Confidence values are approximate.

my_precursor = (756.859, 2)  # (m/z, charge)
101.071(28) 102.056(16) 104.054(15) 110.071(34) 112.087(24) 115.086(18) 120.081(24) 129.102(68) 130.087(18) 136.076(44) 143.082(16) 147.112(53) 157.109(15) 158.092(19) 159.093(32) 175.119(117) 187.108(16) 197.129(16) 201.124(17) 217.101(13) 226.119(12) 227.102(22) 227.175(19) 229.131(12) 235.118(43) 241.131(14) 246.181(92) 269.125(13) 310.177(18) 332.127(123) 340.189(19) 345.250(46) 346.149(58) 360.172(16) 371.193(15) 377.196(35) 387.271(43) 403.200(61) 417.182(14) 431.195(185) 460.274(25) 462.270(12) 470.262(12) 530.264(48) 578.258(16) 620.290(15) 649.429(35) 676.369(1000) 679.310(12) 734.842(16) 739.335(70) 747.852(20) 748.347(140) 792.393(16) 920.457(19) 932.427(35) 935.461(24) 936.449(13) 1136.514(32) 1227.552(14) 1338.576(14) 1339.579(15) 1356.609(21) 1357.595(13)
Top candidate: REYETLQSEMAR
Confidence: almost certain
Modified residues: none | Bond coverage: 8 of 11 | Measured neutral mass: 1511.703 Da | Order taken from the database: Y3-E4, S8-E9, M10-A11
Assigned peaks:
101.071(28)[Imm-Q] 102.056(16)[Imm-E] 104.054(15)[Imm-M] 110.071(34)[n/a] 112.087(24)[Imm-R-NH3] 115.086(18)[n/a] 120.081(24)[n/a] 129.102(68)[n/a] 130.087(18)[n/a] 136.076(44)[Imm-Y] 143.082(16)[n/a] 147.112(53)[n/a] 157.109(15)[y_1-H2O] 158.092(19)[y_1-NH3] 159.093(32)[n/a] 175.119(117)[y_1] 187.108(16)[n/a] 197.129(16)[n/a] 201.124(17)[n/a] 217.101(13)[n/a] 226.119(12)[n/a] 227.102(22)[n/a] 227.175(19)[n/a] 229.131(12)[y_2-NH3] 235.118(43)[n/a] 241.131(14)[n/a] 246.181(92)[n/a] 269.125(13)[b_2-NH3] 310.177(18)[n/a] 332.127(123)[internal-EMA] 340.189(19)[n/a] 345.250(46)[n/a] 346.149(58)[n/a] 360.172(16)[y_3-NH3] 371.193(15)[n/a] 377.196(35)[y_3] 387.271(43)[n/a] 403.200(61)[n/a] 417.182(14)[n/a] 431.195(185)[b_3-H2O] 460.274(25)[n/a] 462.270(12)[n/a] 470.262(12)[n/a] 530.264(48)[n/a] 578.258(16)[b_4] 620.290(15)[n/a] 649.429(35)[n/a] 676.369(1000)[n/a] 679.310(12)[b_5] 734.842(16)[n/a] 739.335(70)[n/a] 747.852(20)[p-H2O^2] 748.347(140)[p-NH3^2] 792.393(16)[b_6] 920.457(19)[b_7] 932.427(35)[n/a] 935.461(24)[y_8] 936.449(13)[n/a] 1136.514(32)[b_9] 1227.552(14)[y_10] 1338.576(14)[b_11] 1339.579(15)[y_11-NH3] 1356.609(21)[y_11] 1357.595(13)[n/a]

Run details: The analysed material came from Drosophila melanogaster. Proteins were digested with trypsin. Which instrument and fragmentation? Q Exactive and HCD.